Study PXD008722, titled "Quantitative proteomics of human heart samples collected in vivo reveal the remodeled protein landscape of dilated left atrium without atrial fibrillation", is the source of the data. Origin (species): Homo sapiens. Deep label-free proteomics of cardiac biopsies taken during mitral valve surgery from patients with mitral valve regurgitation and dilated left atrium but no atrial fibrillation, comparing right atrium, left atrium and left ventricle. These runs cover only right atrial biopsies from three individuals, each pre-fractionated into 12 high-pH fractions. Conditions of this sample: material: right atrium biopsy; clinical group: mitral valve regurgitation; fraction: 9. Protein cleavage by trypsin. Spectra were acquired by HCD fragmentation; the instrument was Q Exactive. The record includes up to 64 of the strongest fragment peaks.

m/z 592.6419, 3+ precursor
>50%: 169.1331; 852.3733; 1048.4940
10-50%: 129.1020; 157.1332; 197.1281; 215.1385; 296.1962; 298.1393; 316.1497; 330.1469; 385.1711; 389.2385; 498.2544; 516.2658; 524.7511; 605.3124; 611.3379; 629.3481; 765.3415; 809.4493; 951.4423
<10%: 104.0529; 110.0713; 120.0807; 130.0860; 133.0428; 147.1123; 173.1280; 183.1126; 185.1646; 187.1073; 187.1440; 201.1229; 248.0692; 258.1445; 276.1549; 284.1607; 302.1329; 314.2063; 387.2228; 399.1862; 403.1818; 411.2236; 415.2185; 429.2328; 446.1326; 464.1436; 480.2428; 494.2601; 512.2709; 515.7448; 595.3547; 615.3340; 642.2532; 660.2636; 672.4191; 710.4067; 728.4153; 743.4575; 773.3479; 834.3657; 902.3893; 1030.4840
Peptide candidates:
1. LSDVTLVPVSC(+57.02)SELEK (99%)
Modifications: carbamidomethylation on C11
Elemental formula: C76H130N18O28S
Precursor error: +0.9 ppm
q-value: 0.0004
Protein: Putative hydrolase DDAH2 (DDAH2, O95865)
Protein's organism: Homo sapiens
Measured neutral mass: 1774.904 Da
Stretches of unproven order: L1-S2, S12-E13
Fragment assignments: y1 (147.1123); y2 (276.1549); y3 (389.2385); y5 (605.3124); y6 (765.3415); y7 (852.3733); y8 (951.4423); y9 (1048.4940); y9(2+) (524.7511); b2 (201.1229); b3 (316.1497); b4 (415.2185); b5 (516.2658); b6 (629.3481); b7 (728.4153); y1-18 (129.1020); y1-17 (130.0860); y2-18 (258.1445); y7-18 (834.3657); y9-18 (1030.4840); y9-18(2+) (515.7448); b2-18 (183.1126); b3-18 (298.1393); b5-18 (498.2544); b6-18 (611.3379); b7-18 (710.4067); a2 (173.1280); a4 (387.2228); VP-28 internal (169.1331); VS internal (187.1073); TL-28 internal (187.1440); VP internal (197.1281); TL internal (215.1385); SC(+57.02) internal (248.0692); PVS internal (284.1607); VPV internal (296.1962); SDV internal (302.1329); VTL internal (314.2063); SDVT internal (403.1818); DVTL internal (429.2328); SC(+57.02)SE internal (464.1436); PVSC(+57.02)SE internal (660.2636); imm C(cam) (133.0428)